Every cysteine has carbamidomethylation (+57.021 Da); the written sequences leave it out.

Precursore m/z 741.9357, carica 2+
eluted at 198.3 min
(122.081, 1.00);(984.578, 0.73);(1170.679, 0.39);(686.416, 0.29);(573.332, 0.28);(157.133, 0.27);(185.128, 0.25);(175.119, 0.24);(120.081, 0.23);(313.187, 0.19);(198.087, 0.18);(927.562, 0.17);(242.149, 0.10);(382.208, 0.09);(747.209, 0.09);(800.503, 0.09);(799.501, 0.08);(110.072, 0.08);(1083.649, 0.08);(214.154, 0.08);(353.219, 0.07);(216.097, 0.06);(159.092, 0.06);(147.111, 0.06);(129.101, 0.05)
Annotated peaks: 157.133: a2 | 175.119: y1 | 185.128: b2 | 198.087: internal-QS-H2O | 214.154: internal-LQ-CO | 216.097: internal-QS | 242.149: internal-LQ | 313.187: b3 | 382.208: b4-H2O | 573.332: y5 | 686.416: y6 | 799.501: y7 | 800.503: y7 isotope | 927.562: y8 | 984.578: y9 | 1083.649: y10 | 1170.679: y11
Candidates:
* ALQSVGQIIGEVLR: 99%
Modifications: none
Elemental formula: C65H115N19O20
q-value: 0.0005

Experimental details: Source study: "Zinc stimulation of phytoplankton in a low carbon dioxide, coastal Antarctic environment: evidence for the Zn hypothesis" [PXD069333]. Recorded for this sample: organism: marine phytoplankton community (marine metagenome); material: seawater particulate biomass on GFF filter; setting: coastal Antarctic surface ocean, shipboard incubation; treatment: iron + zinc. The peptides come from proteins digested with trypsin. Note that the instrument was Orbitrap Fusion.